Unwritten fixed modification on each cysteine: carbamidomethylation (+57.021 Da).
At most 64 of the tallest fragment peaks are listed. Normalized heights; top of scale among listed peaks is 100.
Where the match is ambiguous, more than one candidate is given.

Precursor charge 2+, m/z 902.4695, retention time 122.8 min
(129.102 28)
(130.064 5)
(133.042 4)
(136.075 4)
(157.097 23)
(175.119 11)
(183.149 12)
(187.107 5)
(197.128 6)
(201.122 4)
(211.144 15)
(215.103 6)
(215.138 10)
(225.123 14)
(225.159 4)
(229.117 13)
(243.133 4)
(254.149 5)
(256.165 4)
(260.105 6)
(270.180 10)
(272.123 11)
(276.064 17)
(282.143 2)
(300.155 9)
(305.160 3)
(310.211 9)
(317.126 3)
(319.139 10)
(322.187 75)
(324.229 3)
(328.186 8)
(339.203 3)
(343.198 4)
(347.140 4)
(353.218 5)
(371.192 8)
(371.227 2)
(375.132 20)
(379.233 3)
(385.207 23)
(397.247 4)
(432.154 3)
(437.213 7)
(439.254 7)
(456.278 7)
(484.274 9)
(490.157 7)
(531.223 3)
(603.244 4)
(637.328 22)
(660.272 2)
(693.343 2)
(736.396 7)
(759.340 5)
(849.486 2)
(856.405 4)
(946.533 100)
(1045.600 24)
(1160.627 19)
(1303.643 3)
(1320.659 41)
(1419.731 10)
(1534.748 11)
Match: GVLDVCDVPLVSIDFR
Confidence: 99%
Molecular formula: C80H130N20O25S
Error: +0.4 ppm
Backbone bonds with an ion: 13 of 15
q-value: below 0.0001
Measured neutral mass: 1802.924 Da
Residues the ladder does not order: G1-V2, S12-I13
Interpreted peaks:
175.119	y1+
322.187	y2+
437.213	y3+
637.328	y5+
736.396	y6+
849.486	y7+
946.533	y8+
1045.600	y9+
1160.627	y10+
1320.659	y11+
1419.731	y12+
1534.748	y13+
157.097	b2+
270.180	b3+
385.207	b4+
484.274	b5+
305.160	y2-NH3+
129.102	a2+
456.278	a5+
183.149	int. PL-CO
187.107	int. VS
197.128	int. VP
201.122	int. SI
211.144	int. PL
215.103	int. DV
229.117	int. LD
260.105	int. VC
276.064	int. CD
310.211	int. VPL
328.186	int. VLD
375.132	int. DVC
490.157	int. DVCD
133.042	imm(C(cam))

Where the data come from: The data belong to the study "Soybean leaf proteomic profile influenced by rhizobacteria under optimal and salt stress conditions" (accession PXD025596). Sample origin: Glycine max. Sample details: material: leaf; setting: growth chamber, vermiculite; time: 28 days after planting. Proteins were cut into peptides with trypsin. Instrument: Q Exactive HF.